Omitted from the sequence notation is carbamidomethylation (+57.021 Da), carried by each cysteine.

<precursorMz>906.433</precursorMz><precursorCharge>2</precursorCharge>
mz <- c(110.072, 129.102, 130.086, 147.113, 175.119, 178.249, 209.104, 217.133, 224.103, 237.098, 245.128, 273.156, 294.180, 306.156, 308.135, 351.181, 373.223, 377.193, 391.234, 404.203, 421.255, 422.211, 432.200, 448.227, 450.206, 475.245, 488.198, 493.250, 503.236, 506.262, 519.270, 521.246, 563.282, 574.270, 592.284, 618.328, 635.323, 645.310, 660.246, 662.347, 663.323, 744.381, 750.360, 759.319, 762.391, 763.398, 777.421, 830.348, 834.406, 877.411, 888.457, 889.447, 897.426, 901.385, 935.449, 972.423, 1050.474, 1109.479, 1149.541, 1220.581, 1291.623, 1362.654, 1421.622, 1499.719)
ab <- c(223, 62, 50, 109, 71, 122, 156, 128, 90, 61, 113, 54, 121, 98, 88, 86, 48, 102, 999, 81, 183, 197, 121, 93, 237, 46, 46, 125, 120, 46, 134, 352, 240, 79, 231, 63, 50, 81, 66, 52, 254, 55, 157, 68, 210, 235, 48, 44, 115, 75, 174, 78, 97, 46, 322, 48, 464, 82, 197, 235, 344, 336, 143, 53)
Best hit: GSPAHAAAVN(deam)GDTVGDPFK (confidence 99%)
Modifications: deamidation on N10 | Formula: C78H118N22O28 | Bonds covered: 15 of 18 | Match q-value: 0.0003 | Measured neutral mass: 1810.851 Da | Residues whose order the peaks leave open: G1-S2, P3-A4, G11-D12
Fragment annotation: 147.113 y1, 294.180 y2, 391.234 y3, 506.262 y4, 563.282 y5, 662.347 y6, 763.398 y7, 935.449 y9, 1050.474 y10, 1149.541 y11, 1220.581 y12, 1291.623 y13, 1362.654 y14, 1499.719 y15, 750.360 y15 2+, 834.406 y17 2+, 450.206 b5, 521.246 b6, 592.284 b7, 663.323 b8, 762.391 b9, 877.411 b10, 1421.622 b16, 129.102 y1-H2O, 130.086 y1-NH3, 373.223 y3-H2O, 224.103 b3-H2O, 432.200 b5-H2O, 503.236 b6-H2O, 574.270 b7-H2O, 645.310 b8-H2O, 744.381 b9-H2O, 422.211 a5, 493.250 a6, 635.323 a8, 897.426 p-H2O 2+, 209.104 AH internal, 217.133 PF-CO internal, 245.128 PF internal, 306.156 PAH internal, 351.181 AHAA internal, 377.193 PAHA internal, 448.227 PAHAA internal, 519.270 PAHAAA internal, 110.072 imm. H

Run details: The sample was prepared from Moorella thermoacetica ATCC 39073. Sample conditions: strain: ATCC 39073. The digest was prepared with trypsin. Data were collected with HCD fragmentation on Orbitrap Fusion Lumos.